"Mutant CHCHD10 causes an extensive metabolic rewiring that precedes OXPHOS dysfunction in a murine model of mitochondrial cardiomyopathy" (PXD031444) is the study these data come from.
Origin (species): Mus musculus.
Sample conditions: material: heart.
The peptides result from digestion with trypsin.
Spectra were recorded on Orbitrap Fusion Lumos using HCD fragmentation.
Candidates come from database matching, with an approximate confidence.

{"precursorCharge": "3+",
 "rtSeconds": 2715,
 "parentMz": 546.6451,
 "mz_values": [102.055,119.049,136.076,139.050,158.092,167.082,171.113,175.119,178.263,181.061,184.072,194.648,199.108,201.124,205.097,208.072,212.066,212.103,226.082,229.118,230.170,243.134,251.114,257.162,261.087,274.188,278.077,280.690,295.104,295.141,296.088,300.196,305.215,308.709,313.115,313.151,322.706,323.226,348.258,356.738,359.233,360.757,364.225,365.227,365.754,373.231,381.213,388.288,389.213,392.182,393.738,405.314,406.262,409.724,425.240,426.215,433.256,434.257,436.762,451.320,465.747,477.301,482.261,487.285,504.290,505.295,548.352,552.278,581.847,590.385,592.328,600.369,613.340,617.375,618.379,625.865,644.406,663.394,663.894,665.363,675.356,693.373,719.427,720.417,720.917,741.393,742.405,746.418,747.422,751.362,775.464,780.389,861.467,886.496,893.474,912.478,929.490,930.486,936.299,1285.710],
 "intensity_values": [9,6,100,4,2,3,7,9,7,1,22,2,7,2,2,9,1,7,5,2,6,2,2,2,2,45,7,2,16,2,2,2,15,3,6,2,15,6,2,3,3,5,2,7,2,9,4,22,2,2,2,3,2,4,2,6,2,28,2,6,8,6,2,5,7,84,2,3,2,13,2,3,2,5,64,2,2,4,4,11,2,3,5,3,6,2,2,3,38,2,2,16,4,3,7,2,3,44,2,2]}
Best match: TPNK(tmtpro)IDLYDVR
Estimated confidence: 0.99
Modifications: a TMTpro tag on K4
Chemical formula: C67[13C]7H121N17[15N]2O22
Explained intensity: 32%
Bonds covered: 9 of 10
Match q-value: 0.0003
From protein: Voltage-dependent calcium channel subunit alpha-2/delta-1 (Cacna2d1, O08532)
Neutral mass: 1636.913 Da
Order taken from the database: T1-P2
Annotation: 136.076 [imm Y], 158.092 [y1-NH3], 171.113 [a2], 175.119 [y1], 199.108 [b2], 257.162 [y2-NH3], 274.188 [y2], 295.141 [b3-H2O], 305.215 [cleaved tag], 313.151 [b3], 364.225 [b4-H2O++], 373.231 [b4++], 389.213 [y3], 392.182 [int DLY], 487.285 [b6++], 552.278 [y4], 644.406 [int PNK(tmtpro)], 663.394 [y8++], 663.894 [y8++ isotope], 665.363 [y5], 720.417 [y9++], 720.917 [y9++ isotope], 775.464 [int NK(tmtpro)ID], 780.389 [y6], 893.474 [y7]